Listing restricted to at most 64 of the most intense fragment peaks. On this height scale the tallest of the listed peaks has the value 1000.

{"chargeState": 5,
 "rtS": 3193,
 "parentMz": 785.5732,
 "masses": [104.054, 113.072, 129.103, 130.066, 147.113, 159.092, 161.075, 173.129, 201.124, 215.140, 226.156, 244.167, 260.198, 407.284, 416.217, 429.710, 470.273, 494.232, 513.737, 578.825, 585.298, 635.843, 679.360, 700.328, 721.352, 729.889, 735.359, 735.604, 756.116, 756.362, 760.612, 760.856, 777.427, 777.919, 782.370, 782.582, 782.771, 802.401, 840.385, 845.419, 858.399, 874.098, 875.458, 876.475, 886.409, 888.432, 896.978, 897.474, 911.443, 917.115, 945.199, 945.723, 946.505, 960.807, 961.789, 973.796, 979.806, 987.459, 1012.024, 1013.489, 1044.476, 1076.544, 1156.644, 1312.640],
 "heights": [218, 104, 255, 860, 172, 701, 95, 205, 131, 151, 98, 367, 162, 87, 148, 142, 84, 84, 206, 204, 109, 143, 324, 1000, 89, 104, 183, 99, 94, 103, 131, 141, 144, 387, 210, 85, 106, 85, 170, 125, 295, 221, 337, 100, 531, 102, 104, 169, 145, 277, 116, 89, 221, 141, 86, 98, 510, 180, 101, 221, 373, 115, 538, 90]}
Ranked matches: {"RLAEDDWTGMESEEENKKDDEEMDIDTVKKLPK": "90%"}
PTMs: none; Monoisotopic mass: 3922.8088 Da; Explained intensity: 47%; Protein's organism: Homo sapiens; Order not fixed by the main ion series: R1-E4, S12-K18, D19-D26, T27-L31
Annotation:
- imm. M, 104.054
- y1-H2O, 129.103
- y1, 147.113
- imm. W, 159.092
- int(TV-CO), 173.129
- int(TV), 201.124
- y2-H2O, 226.156
- y2, 244.167
- y7^2+, 407.284
- b4, 470.273
- b8^2+, 494.232
- b9-H2O^2+, 513.737
- b5, 585.298
- b6, 700.328
- y22^3+, 874.098
- b7, 886.409
- y15^2+, 888.432
- y23^3+, 917.115
- y24^3+, 960.807
- y25^3+, 979.806
- b8, 987.459
- y26^3+, 1013.489
- b9, 1044.476

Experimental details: Taxonomy: Homo sapiens. Sample details: extract: whole proteome; method: triplex SILAC (light/medium/heavy), basic reversed-phase fractionation, Q Exactive; silac mix: light DMSO, medium lenalidomide 1 uM, heavy lenalidomide 10 uM; fraction: 13. Enzyme used for proteolysis: trypsin. Fragment ions were generated by HCD.